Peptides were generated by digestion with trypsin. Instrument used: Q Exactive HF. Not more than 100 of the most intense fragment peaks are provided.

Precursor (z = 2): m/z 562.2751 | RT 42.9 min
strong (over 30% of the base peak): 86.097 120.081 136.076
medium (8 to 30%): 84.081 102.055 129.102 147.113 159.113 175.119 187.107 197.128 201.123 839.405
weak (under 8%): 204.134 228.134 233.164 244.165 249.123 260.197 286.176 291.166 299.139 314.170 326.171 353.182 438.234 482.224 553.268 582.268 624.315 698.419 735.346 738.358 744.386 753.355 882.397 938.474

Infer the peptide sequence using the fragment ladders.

The precursor is at m/z 562.2751, its charge is 2+, and its neutral mass is 1122.536 Da.

y series, read from the C-terminus, starting from water plus a proton (19.018):
y1 147.113: +128.095 = K
y2 204.134: +57.021 = G
y3 291.166: +87.032 = S
y4 438.234: +147.068 = F
y5 624.315: +186.081 = W
y6 753.355: +129.040 = E
y7 882.397: +129.042 = E
What remains between the final y ion and the whole peptide (MH+)? 241.15 = possibly L/I + Q

From these steps alone: (241.15 Da)EEWFSGK.

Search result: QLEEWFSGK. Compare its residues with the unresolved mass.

The gap of 241.15 is QL, calculated 241.143.
Peptide mass: 1122.535 Da (calculated).

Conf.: very strong
Fragment assignments: 84.081 = immonium K-NH3; 86.097 = immonium L/I; 102.055 = immonium E; 120.081 = immonium F; 129.102 = y1-H2O; 147.113 = y1; 187.107 = y2-NH3; 204.134 = y2; 291.166 = y3; 353.182 = b3-H2O; 438.234 = y4; 482.224 = b4-H2O; 553.268 = precursor-H2O++; 624.315 = y5; 735.346 = y6-H2O; 753.355 = y6; 882.397 = y7
Apparently also in the isolation window: SVVTGVEMFR/2 at m/z 562.79, with 175.119 = y1; 286.176 = b3; 582.268 = y4; 738.358 = y6; 839.405 = y7; 938.474 = y8